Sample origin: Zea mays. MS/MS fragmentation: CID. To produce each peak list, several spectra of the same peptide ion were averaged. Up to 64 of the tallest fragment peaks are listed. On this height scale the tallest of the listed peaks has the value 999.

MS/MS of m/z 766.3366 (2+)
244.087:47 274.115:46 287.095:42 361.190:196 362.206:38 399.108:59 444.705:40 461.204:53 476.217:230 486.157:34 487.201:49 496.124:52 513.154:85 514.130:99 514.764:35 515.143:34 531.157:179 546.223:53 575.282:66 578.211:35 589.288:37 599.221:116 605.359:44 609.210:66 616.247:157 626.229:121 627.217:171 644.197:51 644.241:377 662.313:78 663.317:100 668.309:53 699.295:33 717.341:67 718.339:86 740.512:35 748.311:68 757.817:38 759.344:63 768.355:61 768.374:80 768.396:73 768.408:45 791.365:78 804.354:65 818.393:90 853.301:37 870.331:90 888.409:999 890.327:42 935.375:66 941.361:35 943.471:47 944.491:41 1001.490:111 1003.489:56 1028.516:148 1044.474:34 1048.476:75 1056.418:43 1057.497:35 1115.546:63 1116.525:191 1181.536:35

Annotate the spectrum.
- y2 +WR, 361.19
- y3 +D, 476.22
- y4 +V, 575.28
- y5 +S, 662.31
- y6 +E, 791.37
- y7 +P, 888.41
- y7^2, 444.71
- y8 +L, 1001.49
- y9 +D, 1116.53
- b3 +GDN, 287.10
- b5 +ED, 531.16
- b6 +L, 644.24
- b8 +PE, 870.33
- b10 +SV, 1056.42
- b4-NH3, 399.11
- b5-H2O, 513.15
- b5-NH3, 514.13
- b6-H2O, 626.23
- b6-NH3, 627.22
- b8-NH3, 853.30
- a6, 616.25
- p-NH3^2, 757.82
- int. NE, 244.09
- b5-NH3 isotope, 515.14

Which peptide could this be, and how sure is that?
1. GDNEDLPESVDWR: 0.99